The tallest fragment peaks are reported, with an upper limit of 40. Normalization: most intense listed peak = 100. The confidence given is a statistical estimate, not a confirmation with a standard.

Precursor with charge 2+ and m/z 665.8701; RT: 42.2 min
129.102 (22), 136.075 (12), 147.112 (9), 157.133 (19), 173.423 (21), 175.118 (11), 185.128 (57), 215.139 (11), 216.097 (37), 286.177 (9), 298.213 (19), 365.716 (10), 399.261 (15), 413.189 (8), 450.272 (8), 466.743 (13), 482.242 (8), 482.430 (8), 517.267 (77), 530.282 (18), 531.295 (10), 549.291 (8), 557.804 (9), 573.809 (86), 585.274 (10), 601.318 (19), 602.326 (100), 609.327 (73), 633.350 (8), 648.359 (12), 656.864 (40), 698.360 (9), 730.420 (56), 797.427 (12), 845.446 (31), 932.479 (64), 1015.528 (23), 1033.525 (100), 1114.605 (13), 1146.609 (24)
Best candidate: IAITSDKPQTTR - 0.99
Mods: none; Calculated mass: 1329.7252 Da; Precursor mass error: +0.3 ppm; Matched intensity: 76%; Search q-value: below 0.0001; Residues whose order the peaks leave open: P8-T11
Identified fragments:
175.12  y1+
602.33  y5+
730.42  y6+
365.72  y6++
845.45  y7+
932.48  y8+
466.74  y8++
1033.53  y9+
517.27  y9++
1146.61  y10+
573.81  y10++
609.33  y11++
185.13  b2+
298.21  b3+
399.26  b4+
601.32  b6+
157.13  a2+
656.86  p-H2O++
215.14  int(IT)
286.18  int(AIT)

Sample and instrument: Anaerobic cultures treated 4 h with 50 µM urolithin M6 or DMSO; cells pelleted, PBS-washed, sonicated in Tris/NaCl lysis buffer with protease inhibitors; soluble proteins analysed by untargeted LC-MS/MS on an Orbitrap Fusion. The sample: material: cell lysate; treatment: vehicle (DMSO); time: 4 h. Digestion: trypsin. Data acquired on Orbitrap Fusion.